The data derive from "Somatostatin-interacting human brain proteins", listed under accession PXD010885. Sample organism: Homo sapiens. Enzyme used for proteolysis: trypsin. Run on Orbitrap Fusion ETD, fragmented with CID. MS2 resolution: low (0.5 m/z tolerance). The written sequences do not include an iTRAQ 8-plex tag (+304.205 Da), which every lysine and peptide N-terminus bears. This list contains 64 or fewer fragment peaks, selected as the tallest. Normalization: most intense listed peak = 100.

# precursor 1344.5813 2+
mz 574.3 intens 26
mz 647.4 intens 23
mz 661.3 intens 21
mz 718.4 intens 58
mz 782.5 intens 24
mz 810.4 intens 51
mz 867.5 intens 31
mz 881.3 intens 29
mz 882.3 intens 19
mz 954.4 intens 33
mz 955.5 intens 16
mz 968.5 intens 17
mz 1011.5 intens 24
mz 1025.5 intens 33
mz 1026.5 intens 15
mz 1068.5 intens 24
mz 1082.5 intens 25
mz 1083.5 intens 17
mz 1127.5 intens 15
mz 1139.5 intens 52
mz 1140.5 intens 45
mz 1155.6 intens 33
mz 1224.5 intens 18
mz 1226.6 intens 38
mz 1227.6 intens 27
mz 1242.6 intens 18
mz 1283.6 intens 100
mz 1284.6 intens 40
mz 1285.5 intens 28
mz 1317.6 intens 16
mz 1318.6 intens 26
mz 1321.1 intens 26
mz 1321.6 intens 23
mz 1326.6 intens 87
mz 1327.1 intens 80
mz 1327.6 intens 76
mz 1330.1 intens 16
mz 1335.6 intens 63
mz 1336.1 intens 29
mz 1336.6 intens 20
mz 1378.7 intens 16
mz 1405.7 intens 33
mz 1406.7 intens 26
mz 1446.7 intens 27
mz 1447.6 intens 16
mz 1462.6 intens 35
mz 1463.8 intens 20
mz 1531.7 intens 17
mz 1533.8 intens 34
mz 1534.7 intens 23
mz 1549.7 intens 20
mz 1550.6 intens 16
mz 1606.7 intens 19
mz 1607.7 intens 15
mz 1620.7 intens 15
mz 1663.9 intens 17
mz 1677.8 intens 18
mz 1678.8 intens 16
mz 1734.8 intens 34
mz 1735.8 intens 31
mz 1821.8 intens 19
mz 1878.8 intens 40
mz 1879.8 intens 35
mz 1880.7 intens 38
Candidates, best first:
1) GGGGGGYGSGGSSYGSGGGSYGSGGGGGGGR (prob. 0.99)
PTMs: only the fixed ones
Formula: C100[13C]7H158N37[15N]O44
Calculated mass: 2687.1499 Da
Mass error: -0.7 ppm
Cleavages seen: 18 of 30
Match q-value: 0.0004
From protein: Keratin, type II cytoskeletal 1 (KRT1, P04264)
Position in protein: 519-549
Protein's organism: Homo sapiens
Precursor neutral mass: 2687.148 Da
Order not shown by the fragments: G1-G6, G24-R31
Annotated peaks: 1283.6 -> y(17) | 1335.6 -> p-H2O²⁺ | 718.4 -> y(10) | 1139.5 -> y(15) | 810.4 -> b(7) | 1140.5 -> y(15) iso1 | 1284.6 -> y(17) iso1 | 1878.8 -> y(24) | 1226.6 -> y(16) | 1879.8 -> y(24) iso1 | 1462.6 -> b(15) | 1533.8 -> y(19) | 1734.8 -> y(22) | 954.4 -> b(9) | 1025.5 -> y(13) | 1155.6 -> b(12) | 1405.7 -> b(14) | 867.5 -> b(8) | 1735.8 -> y(22) iso1 | 881.3 -> y(11) | 1446.7 -> y(18) | 1227.6 -> y(16) iso1 | 574.3 -> y(8) | 1406.7 -> b(14) iso1 | 1082.5 -> y(14) | 1011.5 -> b(10) | 782.5 -> a(7) | 1068.5 -> b(11) | 647.4 -> b(6) | 1534.7 -> y(19) iso1 | 661.3 -> y(9) | 1463.8 -> b(15) iso1 | 1549.7 -> b(16) | 1821.8 -> y(23) | 882.3 -> y(11) iso1 | 1606.7 -> b(17) | 1677.8 -> y(21) | 1224.5 -> b(13)-H2O | 1242.6 -> b(13) | 1663.9 -> b(18) | 1531.7 -> b(16)-H2O | 968.5 -> y(12) | 1083.5 -> y(14) iso1 | 1678.8 -> y(21) iso1 | 955.5 -> b(9) iso1 | 1550.6 -> b(16) iso1 | 1447.6 -> y(18) iso1 | 1607.7 -> b(17) iso1 | 1127.5 -> a(12) | 1026.5 -> y(13) iso1 | 1620.7 -> y(20)